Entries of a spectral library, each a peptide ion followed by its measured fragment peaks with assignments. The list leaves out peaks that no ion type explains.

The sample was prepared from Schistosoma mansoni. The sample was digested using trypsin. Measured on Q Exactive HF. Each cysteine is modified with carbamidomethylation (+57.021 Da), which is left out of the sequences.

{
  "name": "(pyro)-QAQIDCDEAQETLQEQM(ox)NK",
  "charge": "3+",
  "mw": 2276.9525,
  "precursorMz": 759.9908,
  "ions": [[183.076,17,"b2"],[200.102,11,"internal AQ"],[276.064,13,"internal DC"],[283.140,7,"a3"],[311.134,100,"b3"],[391.092,7,"internal DCD"],[396.223,10,"a4"],[405.107,9,"internal CDE"],[408.190,9,"y3"],[424.218,8,"b4"],[520.134,9,"internal DCDE"],[536.249,8,"y4"],[601.295,7,"y5-64"],[665.291,18,"y5"],[776.323,14,"y6-17"],[793.348,21,"y6"],[842.433,8,"y7-64"],[906.434,19,"y7"],[1007.482,18,"y8"],[1072.524,9,"y9-64"],[1136.524,16,"y9"],[1335.621,8,"y11"]]
}
Probability: 99%

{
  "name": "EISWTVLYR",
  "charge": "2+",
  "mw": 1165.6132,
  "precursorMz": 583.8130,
  "ions": [[84.045,7,"immonium E-18"],[86.097,100,"immonium L/I"],[136.076,28,"immonium Y"],[159.091,18,"immonium W"],[173.128,17,"internal IS-28"],[175.119,15,"y1"],[201.123,8,"internal IS"],[215.138,41,"a2"],[246.124,8,"internal SW-28"],[274.119,6,"internal SW"],[312.156,6,"b3-18"],[338.183,6,"y2"],[451.265,11,"y3"],[550.334,10,"y4"],[651.381,50,"y5"],[837.460,25,"y6"],[924.494,96,"y7"]]
}
Probability: 99%

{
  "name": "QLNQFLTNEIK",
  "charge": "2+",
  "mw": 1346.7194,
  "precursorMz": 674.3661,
  "ions": [[101.071,25,"a1"],[129.102,35,"y1-18"],[130.086,29,"y1-17"],[147.113,45,"y1"],[214.155,69,"a2"],[216.098,15,"internal TN"],[224.139,26,"b2-18"],[225.123,27,"b2-17"],[242.150,22,"b2"],[243.108,30,"internal NQ"],[260.196,33,"y2"],[338.183,16,"b3-18"],[339.166,42,"b3-17"],[345.139,26,"internal TNE"],[356.192,26,"b3"],[371.229,21,"y3-18"],[390.177,15,"internal NQF"],[458.224,23,"internal LTNE"],[466.243,17,"b4-18"],[467.223,31,"b4-17"],[503.283,41,"y4"],[604.329,99,"y5"],[613.310,15,"b5-18"],[614.297,16,"b5-17"],[717.413,100,"y6"],[726.395,19,"b6-18"],[864.483,89,"y7"],[941.486,15,"b8-18"],[975.512,33,"y8-17"],[992.540,22,"y8"],[1070.526,72,"b9-18"],[1089.559,24,"y9-17"],[1106.581,95,"y9"]]
}
Probability: 99%

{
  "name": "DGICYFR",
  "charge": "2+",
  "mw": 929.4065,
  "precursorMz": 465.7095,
  "ions": [[86.097,100,"immonium L/I"],[88.039,5,"a1"],[120.081,7,"immonium F"],[133.043,5,"immonium C(cam)"],[136.076,4,"immonium Y"],[158.092,3,"y1-17"],[173.056,2,"b2"],[175.119,13,"y1"],[305.161,3,"y2-17"],[322.187,4,"y2"],[485.250,17,"y3"],[628.254,3,"y4-17"],[645.281,58,"y4"],[758.363,3,"y5"]]
}
Probability: 99%